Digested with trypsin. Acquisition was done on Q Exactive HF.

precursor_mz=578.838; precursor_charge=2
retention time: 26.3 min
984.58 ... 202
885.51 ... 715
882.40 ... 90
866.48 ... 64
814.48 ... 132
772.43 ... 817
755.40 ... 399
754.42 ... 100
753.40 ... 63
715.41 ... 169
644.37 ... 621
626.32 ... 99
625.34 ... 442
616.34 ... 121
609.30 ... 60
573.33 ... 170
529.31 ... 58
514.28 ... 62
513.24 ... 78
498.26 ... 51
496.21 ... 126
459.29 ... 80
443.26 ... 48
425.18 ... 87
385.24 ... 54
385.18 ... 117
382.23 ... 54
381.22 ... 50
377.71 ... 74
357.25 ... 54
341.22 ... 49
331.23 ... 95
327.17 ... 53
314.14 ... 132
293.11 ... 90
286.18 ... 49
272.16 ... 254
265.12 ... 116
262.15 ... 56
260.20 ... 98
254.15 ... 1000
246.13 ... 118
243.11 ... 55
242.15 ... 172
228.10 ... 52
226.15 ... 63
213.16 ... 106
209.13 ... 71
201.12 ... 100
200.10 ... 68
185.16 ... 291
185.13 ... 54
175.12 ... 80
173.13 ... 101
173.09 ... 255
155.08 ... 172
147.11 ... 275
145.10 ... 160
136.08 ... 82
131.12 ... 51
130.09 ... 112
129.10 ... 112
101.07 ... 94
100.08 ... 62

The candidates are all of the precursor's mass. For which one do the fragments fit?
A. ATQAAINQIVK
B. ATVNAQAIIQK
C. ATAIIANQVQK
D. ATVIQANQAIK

Pick D, ATVIQANQAIK.

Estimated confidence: 99%
Identified fragments: 254.15 (b3-H2O), 772.43 (y7), 885.51 (y8), 644.37 (y6), 755.40 (y7-NH3), 185.16 (int. VI-CO), 147.11 (y1), 173.09 (b2), 272.16 (b3), 984.58 (y9), 242.15 (int. IQ), 155.08 (b2-H2O), 573.33 (y5), 145.10 (a2), 314.14 (int. QAN), 385.18 (int. ANQA), 130.09 (y1-NH3), 129.10 (y1-H2O), 213.16 (int. VI), 173.13 (int. TV-CO), 201.12 (int. TV), 260.20 (y2), 331.23 (y3), 101.07 (immonium Q), 459.29 (y4), 200.10 (int. QA), 243.11 (int. NQ), 385.24 (b4), 185.13 (int. AI), 357.25 (a4), 341.22 (int. VIQ), 443.26 (y8 2+)
Probable co-eluting peptide: ASSVVVSGTPVR, 2+, precursor 579.83. Ions: 175.12 (y1), 529.31 (y5), 616.34 (y6), 715.41 (y7), 814.48 (y8)